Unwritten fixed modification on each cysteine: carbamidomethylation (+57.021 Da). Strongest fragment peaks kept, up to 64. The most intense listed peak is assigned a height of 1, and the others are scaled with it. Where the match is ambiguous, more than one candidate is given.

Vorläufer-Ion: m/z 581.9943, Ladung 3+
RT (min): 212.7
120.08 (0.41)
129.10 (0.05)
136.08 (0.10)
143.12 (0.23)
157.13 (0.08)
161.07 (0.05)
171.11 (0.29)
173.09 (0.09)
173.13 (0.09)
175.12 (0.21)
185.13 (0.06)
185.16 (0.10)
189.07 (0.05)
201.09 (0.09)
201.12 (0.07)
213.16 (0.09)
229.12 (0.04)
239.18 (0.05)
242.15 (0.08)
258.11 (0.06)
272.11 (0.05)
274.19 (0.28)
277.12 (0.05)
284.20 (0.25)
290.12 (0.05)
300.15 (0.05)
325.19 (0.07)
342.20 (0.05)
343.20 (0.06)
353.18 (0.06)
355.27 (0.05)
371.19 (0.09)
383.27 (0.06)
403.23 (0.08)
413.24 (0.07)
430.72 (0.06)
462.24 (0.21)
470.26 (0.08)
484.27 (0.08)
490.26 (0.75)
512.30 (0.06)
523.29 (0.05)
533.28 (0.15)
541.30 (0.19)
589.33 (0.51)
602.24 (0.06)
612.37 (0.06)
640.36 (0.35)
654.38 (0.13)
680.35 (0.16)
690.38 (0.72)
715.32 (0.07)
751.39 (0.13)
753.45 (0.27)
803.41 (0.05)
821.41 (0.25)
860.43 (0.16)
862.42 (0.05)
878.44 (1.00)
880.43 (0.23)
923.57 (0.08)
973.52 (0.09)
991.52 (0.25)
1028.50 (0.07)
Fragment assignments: 175.12 = y1+, 274.19 = y2+, 403.23 = y3+, 490.26 = y4+, 589.33 = y5+, 690.38 = y6+, 821.41 = y7+, 878.44 = y8+, 991.52 = y9+, 171.11 = b2+, 284.20 = b3+, 383.27 = b4+, 512.30 = b5+, 640.36 = b7+, 753.45 = b8+, 803.41 = y7-H2O+, 860.43 = y8-H2O+, 430.72 = y8-H2O++, 973.52 = y9-H2O+, 143.12 = a2+, 355.27 = a4+, 612.37 = a7+, 157.13 = int AL-CO, 161.07 = int GM-CO, 173.09 = int EA-CO, 173.13 = int TV-CO, 185.13 = int AL, 185.16 = int LV-CO, 189.07 = int GM, 201.09 = int EA, 201.12 = int TV, 213.16 = int LV, 229.12 = int VE, 242.15 = int AGI, 258.11 = int EAG, 272.11 = int GMT-H2O, 290.12 = int GMT, 300.15 = int VEA, 342.20 = int LVE, 371.19 = int EAGI, 413.24 = int ALVE
Ranked matches:
1. VALVEAGIIGMTVSEVR [confident]
Precursor mass error: +0.6 ppm
Matched intensity: 74%
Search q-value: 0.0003
Order taken from the database: V1-A2, A6-G7

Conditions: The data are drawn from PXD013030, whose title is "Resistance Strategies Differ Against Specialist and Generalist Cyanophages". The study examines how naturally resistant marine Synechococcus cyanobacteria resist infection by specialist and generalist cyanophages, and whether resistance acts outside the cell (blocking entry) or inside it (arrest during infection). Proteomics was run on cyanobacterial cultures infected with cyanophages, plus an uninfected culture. Experimental condition: organism: Synechococcus; treatment: cyanophage infection. The protease used was trypsin. MS2 spectra: HCD, acquired on Q Exactive.